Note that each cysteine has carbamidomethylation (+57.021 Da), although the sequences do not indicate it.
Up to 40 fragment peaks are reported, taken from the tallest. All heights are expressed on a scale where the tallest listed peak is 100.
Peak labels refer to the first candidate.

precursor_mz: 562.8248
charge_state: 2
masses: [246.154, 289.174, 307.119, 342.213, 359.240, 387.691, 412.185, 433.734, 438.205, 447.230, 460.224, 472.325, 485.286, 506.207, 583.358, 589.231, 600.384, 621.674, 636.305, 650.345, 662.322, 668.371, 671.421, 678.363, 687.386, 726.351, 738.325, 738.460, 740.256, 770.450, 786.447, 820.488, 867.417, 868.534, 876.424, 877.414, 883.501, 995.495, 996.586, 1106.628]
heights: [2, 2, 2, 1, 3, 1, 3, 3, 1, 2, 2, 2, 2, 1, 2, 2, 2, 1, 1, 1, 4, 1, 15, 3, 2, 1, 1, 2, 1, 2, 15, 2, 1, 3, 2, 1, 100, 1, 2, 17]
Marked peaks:
mz,ion
246.154,y2
342.213,y3-NH3
359.240,y3
412.185,int. PDAQ
472.325,y4
583.358,y5-NH3
600.384,y5
636.305,b6-NH3
671.421,y6
786.447,y7
883.501,y8
996.586,y9
Call: QLPDAQLLAR
Match confidence: 0.99
Mods: none | Chemical formula: C49H85N15O15 | Calculated monoisotopic mass: 1123.6350 Da | Matched intensity: 70% | Backbone bonds with an ion: 8 of 9 | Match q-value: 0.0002 | Protein: Prostaglandin G/H synthase 1 (PTGS1, P23219) | Residues: 169-178 | Neutral mass: 1123.635 Da

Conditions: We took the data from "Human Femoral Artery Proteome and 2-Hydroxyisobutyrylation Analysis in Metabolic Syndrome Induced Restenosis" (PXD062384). The sample was prepared from Homo sapiens. Protease used: trypsin. Mass spectrometer used: timsTOF Pro. Fragments with a clear isotope pattern were recalculated as singly charged ions.